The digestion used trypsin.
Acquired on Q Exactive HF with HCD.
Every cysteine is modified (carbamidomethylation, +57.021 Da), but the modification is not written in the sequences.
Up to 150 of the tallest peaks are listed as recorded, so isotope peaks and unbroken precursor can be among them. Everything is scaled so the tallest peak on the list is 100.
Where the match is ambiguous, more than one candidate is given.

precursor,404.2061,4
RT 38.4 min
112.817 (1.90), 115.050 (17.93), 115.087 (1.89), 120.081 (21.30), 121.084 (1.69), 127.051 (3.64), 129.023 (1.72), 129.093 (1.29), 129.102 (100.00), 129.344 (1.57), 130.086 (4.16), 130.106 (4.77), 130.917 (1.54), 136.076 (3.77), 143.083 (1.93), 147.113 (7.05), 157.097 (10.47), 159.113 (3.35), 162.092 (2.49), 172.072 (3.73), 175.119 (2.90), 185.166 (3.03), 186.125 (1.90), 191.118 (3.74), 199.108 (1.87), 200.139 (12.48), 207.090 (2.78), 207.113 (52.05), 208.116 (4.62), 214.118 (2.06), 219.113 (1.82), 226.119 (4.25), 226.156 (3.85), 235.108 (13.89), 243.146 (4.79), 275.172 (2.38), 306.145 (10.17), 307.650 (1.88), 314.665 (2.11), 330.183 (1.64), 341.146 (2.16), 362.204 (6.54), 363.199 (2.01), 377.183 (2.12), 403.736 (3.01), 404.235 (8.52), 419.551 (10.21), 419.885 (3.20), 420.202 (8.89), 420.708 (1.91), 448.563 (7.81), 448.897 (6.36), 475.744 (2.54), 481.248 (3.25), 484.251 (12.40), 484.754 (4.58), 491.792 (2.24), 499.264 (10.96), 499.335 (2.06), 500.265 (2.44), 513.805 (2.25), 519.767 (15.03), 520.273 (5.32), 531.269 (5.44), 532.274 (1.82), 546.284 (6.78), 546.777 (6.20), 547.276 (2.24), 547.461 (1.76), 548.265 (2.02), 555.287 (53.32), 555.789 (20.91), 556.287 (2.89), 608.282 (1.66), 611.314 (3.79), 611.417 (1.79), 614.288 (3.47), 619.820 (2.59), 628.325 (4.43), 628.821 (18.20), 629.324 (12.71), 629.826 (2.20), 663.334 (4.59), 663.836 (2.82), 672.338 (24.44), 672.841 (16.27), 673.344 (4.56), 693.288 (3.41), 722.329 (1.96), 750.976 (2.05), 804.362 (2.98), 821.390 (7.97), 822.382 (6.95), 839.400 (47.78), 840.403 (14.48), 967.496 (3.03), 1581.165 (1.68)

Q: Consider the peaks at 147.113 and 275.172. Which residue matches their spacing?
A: Between the peaks lies a gap of 128.059, matching glutamine (Q), for which the residue mass is 128.059.

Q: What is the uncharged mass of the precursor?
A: Neutral mass: 1612.795 Da; formula: (m/z − 1.00728) × 4.

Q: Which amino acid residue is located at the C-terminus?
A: It is lysine (K).

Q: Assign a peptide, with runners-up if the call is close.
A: GGGVSFAAKPQDHSQK
Estimated probability: 99%

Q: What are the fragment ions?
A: y1-18 = 129.102 | y10^2 = 555.287 | int(SF-28) = 207.113 | y7 = 839.400 | y12^2 = 672.338 | imm. F = 120.081 | y10^2+i = 555.789 | y11^2 = 628.821 | b2 = 115.050 | y12^2+i = 672.841 | y9^2 = 519.767 | y7+i = 840.403 | int(SF) = 235.108 | y11^2+i = 629.324 | int(AK) = 200.139 | y8^2 = 484.251 | y4 = 499.264 | int(GV) = 157.097 | y11^3 = 419.551 | int(SFA) = 306.145 | y7^2 = 420.202 | y7-18 = 821.390 | y12^3 = 448.563 | y1 = 147.113 | y7-17 = 822.382 | y10-18^2 = 546.284 | y3 = 362.204 | y12^3+i = 448.897 | y10-17^2 = 546.777 | y9^2+i = 520.273 | y1-18+i = 130.106 | int(SF-28)+i = 208.116 | y12-18^2 = 663.334 | y8^2+i = 484.754 | y12^2+2i = 673.344 | int(PQ) = 226.119 | y1-17 = 130.086 | int(KP) = 226.156 | int(FA-28) = 191.118 | b3 = 172.072 | y5 = 614.288 | y4-18 = 481.248 | y11^3+i = 419.885 | y8 = 967.496 | y10^2+2i = 556.287 | y12-18^2+i = 663.836 | y11-18^2 = 619.820 | y4+i = 500.265 | y2 = 275.172 | y10-17^2+i = 547.276 | y11^2+2i = 629.826 | int(PQD) = 341.146 | int(SFAA) = 377.183 | int(GGV) = 214.118 | int(AA) = 143.083 | y7^2+i = 420.708 | int(AA-28) = 115.087 | y5^2 = 307.650 | int(FA) = 219.113 | imm. F+i = 121.084

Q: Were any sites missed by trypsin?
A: Zero missed sites.

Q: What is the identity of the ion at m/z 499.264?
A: Assignment for m/z 499.264: y4, i.e. the last 4 residues (HSQK), charge 1+.

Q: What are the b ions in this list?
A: b2 and b3.